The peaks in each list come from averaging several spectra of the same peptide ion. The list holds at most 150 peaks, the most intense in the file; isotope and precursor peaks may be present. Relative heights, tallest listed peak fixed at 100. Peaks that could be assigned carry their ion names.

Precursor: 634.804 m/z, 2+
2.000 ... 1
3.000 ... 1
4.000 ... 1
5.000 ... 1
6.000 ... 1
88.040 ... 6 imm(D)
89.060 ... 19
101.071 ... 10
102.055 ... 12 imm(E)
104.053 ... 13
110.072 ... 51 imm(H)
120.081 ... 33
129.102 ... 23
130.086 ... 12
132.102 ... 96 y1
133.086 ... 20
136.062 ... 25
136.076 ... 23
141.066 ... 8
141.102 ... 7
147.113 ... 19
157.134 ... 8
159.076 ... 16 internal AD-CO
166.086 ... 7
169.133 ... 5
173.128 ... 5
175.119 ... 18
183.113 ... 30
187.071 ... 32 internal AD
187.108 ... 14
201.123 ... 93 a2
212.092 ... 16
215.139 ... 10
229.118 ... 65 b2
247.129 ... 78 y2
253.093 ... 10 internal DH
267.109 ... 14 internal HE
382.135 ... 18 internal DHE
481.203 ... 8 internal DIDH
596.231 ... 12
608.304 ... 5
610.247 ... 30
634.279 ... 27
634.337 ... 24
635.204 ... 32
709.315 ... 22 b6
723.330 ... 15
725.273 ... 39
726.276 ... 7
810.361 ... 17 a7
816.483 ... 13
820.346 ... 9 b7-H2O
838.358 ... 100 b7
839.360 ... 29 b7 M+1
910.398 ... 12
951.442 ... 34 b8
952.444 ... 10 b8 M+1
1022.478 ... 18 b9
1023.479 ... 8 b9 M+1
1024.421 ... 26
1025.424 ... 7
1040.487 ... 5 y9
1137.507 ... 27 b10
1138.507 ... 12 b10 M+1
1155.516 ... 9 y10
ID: IDDIDHEIADL (0.99)
Calculated mass: 1267.5932 Da
Bond coverage: 7 of 10
Residues whose order the peaks leave open: D3-H6

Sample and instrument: organism=Escherichia coli. Fragmentation | HCD.